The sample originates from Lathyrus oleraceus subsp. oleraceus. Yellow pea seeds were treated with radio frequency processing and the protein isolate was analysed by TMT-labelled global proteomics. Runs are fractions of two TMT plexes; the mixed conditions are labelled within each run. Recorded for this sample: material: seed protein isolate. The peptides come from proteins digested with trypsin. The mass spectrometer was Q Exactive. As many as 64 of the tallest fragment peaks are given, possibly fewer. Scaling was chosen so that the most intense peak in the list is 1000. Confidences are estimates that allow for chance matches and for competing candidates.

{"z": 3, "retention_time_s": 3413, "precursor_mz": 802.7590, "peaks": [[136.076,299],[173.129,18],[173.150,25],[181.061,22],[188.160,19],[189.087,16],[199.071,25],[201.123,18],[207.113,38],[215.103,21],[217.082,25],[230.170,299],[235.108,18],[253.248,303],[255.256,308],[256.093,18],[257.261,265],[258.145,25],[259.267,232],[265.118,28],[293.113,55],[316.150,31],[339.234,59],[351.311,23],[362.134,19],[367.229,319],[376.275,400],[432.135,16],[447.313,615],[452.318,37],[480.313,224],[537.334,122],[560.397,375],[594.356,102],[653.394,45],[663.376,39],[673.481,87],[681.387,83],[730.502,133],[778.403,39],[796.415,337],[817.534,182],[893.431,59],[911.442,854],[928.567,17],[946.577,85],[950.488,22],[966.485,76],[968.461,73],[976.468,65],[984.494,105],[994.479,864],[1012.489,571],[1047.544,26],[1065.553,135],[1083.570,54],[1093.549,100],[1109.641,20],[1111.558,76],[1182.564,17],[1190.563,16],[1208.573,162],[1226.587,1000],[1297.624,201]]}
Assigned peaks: 376.275 is y1 | 447.313 is y2 | 560.397 is y3 | 673.481 is y4 | 730.502 is y5 | 817.534 is y6 | 946.577 is y7 | 1109.641 is y8 | 367.229 is b1 | 480.313 is b2 | 537.334 is b3 | 594.356 is b4 | 681.387 is b5 | 796.415 is b6 | 911.442 is b7 | 1012.489 is b8 | 1111.558 is b9 | 1226.587 is b10 | 1297.624 is b11 | 928.567 is y7-H2O | 663.376 is b5-H2O | 778.403 is b6-H2O | 893.431 is b7-H2O | 994.479 is b8-H2O | 1093.549 is b9-H2O | 1208.573 is b10-H2O | 339.234 is a1 | 452.318 is a2 | 653.394 is a5 | 984.494 is a8 | 1083.570 is a9 | 173.129 is int(TV-CO) | 189.087 is int(DT-CO) | 199.071 is int(DT-H2O) | 201.123 is int(TV) | 207.113 is int(AY-CO) | 215.103 is int(VD) | 217.082 is int(DT) | 235.108 is int(AY) | 258.145 is int(SGL) | 265.118 is int(YE-CO) | 293.113 is int(YE) | 316.150 is int(DTV) | 136.076 is imm. Y | 230.170 is whole tag
Putative IDs:
1. (tmt)-HIGGSDDTVDAYESGLLAK(tmt) | near certain
Modified residues: a TMT 6/10/11-plex tag on the N-terminus and a TMT 6/10/11-plex tag on K19
Elemental formula: C99[13C]8H170N24[15N]2O36
Precursor mass error: +3.0 ppm
Matched intensity: 83%
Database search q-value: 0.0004
Protein: Glutaredoxin-C4 (KIW84_013931, A0A9D5GYG8)
Taxon: Pisum sativum